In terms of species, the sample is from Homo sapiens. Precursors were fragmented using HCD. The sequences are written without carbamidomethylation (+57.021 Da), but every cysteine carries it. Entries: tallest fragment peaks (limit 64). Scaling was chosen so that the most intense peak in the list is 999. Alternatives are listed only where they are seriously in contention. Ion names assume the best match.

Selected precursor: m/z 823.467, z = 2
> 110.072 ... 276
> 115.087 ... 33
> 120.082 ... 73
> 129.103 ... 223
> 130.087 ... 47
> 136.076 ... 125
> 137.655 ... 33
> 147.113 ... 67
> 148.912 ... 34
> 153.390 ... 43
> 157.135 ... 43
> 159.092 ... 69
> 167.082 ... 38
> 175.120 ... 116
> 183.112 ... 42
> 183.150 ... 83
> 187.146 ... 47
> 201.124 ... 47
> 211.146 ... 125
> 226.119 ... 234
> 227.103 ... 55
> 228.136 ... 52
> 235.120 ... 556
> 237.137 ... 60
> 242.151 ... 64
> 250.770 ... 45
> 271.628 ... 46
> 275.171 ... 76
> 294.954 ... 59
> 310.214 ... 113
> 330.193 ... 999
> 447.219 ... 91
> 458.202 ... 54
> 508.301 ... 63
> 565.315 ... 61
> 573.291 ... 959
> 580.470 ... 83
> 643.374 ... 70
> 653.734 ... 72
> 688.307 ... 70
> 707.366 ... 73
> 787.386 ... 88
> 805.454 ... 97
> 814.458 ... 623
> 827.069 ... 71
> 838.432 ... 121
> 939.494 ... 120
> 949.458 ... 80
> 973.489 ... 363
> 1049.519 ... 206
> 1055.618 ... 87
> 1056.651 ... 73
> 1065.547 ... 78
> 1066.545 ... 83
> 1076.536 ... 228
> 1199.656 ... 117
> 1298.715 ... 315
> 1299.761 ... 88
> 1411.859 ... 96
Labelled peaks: 330.19 [b3-H2O]; 573.29 [y4]; 814.46 [precursor-H2O^2]; 235.12 [b2]; 973.49 [y8]; 1298.72 [y11]; 110.07 [H immonium]; 211.15 [PL internal]; 1199.66 [y10]; 175.12 [y1]; 310.21 [PLV internal]; 787.39 [y6]; 1055.62 [b10-H2O]; 183.15 [PL-CO internal]; 120.08 [F immonium]; 201.12 [LS internal]; 183.11 [LS-H2O internal]
Peptide call: HPLVLLSVVDHFNR
P(correct): 99%
Modified residues: none | Chemical formula: C76H120N22O19 | Calculated mass: 1644.9100 Da | Intensity explained: 59% | Backbone bonds with an ion: 7 of 13 | Protein: 26S proteasome non-ATPase regulatory subunit 7 (PSMD7, P51665) | Position in protein: 12-25